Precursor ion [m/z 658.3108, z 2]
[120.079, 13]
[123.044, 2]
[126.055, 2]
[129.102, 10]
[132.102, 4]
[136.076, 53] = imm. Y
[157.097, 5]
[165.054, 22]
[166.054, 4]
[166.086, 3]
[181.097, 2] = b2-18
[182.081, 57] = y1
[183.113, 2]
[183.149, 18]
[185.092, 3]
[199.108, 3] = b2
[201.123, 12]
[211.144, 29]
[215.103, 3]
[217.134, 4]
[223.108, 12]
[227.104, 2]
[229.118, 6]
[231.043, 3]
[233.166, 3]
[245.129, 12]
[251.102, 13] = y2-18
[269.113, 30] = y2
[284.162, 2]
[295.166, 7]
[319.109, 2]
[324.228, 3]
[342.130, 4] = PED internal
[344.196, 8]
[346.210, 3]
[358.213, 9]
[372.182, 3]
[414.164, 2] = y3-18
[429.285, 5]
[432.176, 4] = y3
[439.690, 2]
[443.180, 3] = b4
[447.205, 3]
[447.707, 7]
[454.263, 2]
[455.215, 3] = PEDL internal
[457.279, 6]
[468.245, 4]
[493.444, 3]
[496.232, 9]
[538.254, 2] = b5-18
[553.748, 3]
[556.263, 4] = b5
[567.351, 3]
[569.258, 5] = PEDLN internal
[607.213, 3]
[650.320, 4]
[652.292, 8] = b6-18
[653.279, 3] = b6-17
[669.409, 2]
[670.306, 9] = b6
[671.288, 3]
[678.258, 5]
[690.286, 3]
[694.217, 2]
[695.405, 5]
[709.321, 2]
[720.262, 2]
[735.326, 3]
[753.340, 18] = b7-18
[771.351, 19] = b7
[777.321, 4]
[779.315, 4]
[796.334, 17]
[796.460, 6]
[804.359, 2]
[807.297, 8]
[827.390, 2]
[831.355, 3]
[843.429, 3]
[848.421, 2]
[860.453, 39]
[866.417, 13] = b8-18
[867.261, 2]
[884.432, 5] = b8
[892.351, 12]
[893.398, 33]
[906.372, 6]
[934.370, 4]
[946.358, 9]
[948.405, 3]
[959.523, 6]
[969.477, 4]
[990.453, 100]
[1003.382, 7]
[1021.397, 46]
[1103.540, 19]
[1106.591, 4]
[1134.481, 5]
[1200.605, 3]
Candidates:
1. TPEDLNTIYSY, probability 99%
Modifications: none; Theoretical neutral mass: 1314.5980 Da; Error: +6.9 ppm; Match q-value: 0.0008; Organism: Homo sapiens; Observed mass: 1314.607 Da; Order taken from the database: T1-P2, E3-D4

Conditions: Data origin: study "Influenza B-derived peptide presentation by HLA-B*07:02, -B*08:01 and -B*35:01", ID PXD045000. Derived from Homo sapiens. Conditions of this sample: strain: C1R.B*35:01; material: B-lymphoblastoid cells; genotype: transfected with HLA-B*35:01; treatment: uninfected; extract: HLA class I peptides immunopurified with W6/32 antibody; fraction: pool 9. Proteolytic digestion was not part of the sample preparation. Analysis was carried out on Q Exactive.